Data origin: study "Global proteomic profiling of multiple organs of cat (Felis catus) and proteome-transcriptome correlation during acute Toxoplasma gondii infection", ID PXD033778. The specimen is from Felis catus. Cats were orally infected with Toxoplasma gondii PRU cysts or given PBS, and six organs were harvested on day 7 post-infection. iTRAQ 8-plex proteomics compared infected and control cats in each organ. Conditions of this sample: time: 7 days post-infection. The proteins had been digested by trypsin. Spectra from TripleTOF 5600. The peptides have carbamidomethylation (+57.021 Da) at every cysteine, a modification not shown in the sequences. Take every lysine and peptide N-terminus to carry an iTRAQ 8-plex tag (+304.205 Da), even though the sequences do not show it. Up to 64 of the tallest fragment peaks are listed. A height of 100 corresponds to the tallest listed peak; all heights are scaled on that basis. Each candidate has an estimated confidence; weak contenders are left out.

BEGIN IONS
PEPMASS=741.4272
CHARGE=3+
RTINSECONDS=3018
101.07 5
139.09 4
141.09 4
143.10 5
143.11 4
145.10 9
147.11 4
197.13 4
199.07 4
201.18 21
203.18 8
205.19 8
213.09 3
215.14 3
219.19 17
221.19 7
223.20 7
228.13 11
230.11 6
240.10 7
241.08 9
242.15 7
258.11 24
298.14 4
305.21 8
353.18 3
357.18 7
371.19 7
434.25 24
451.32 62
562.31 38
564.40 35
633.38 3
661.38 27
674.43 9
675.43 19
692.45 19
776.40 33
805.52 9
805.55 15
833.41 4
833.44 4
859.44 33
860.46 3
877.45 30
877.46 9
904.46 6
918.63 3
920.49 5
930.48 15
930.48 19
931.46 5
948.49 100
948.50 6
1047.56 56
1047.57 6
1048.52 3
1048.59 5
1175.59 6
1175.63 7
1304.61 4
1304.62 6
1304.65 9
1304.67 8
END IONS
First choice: EQVDTAVQELLQLK
Confidence: confident
Mods: only the fixed ones; Chemical formula: C84[13C]14H168N24[15N]2O31; Calculated monoisotopic mass: 2221.2779 Da; Precursor mass error: -8.2 ppm; Intensity explained: 54%; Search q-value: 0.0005; Source protein: Glutamate--tRNA ligase (EPRS1, A0ABI7W2Q3); Location: 932-945
Ion assignments: 101.07 is Q immonium | 228.13 is int QV | 230.11 is int QE-CO | 240.10 is int QE-H2O | 242.15 is int LQ | 258.11 is int QE | 305.21 is whole tag | 353.18 is int QEL-H2O | 357.18 is int VQE | 371.19 is int QEL | 434.25 is b1 | 451.32 is y1 | 562.31 is b2 | 564.40 is y2 | 633.38 is a3 | 661.38 is b3 | 675.43 is y3-NH3 | 692.45 is y3 | 776.40 is b4 | 805.55 is y4 | 859.44 is b5-H2O | 877.46 is b5 | 918.63 is y5 | 920.49 is a6 | 930.48 is b6-H2O | 931.46 is b6-NH3 | 948.50 is b6 | 1047.57 is b7 | 1175.63 is b8 | 1304.67 is b9